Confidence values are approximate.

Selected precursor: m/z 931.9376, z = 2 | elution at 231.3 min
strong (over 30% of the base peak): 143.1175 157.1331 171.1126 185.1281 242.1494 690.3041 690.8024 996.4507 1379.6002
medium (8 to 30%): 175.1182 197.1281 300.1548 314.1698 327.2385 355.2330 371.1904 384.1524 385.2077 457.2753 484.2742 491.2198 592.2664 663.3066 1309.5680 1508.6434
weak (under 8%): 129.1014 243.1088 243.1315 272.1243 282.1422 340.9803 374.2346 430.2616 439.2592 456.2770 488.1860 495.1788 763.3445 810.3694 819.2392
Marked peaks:
* 143.1175 = a2
* 157.1331 = internal AI-CO
* 171.1126 = b2
* 175.1182 = y1
* 185.1281 = internal AI
* 242.1494 = b3
* 243.1315 = internal IE
* 314.1698 = internal AIE
* 327.2385 = a4
* 355.2330 = b4
* 384.1524 = internal PGND
* 456.2770 = a5
* 484.2742 = b5
* 491.2198 = y5
* 592.2664 = y6
* 663.3066 = y7
* 690.3041 = y13^2+
* 690.8024 = y13^2+ M+1
* 810.3694 = y8
* 996.4507 = y9
* 1379.6002 = y13
* 1508.6434 = y14
Likeliest peptide: AVAIEPGNDWFATGSGDR (very high, 99%)
Elemental formula: C81H119N23O28; Calculated mass: 1861.8595 Da; Mass error: +0.6 ppm; Matched intensity: 81%; Backbone bonds with an ion: 10 of 17; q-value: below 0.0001; Protein match: Pleiotropic regulator 1 (TRIADDRAFT_26014, B3RXB7); Measured neutral mass: 1861.861 Da; Order not fixed by the main ion series: A1-V2, P6-D9, G14-D17

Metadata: Biological source: Trichoplax sp. H2. Conditions of this sample: material: whole animals. The digestion used trypsin. Which instrument and fragmentation? Q Exactive and HCD.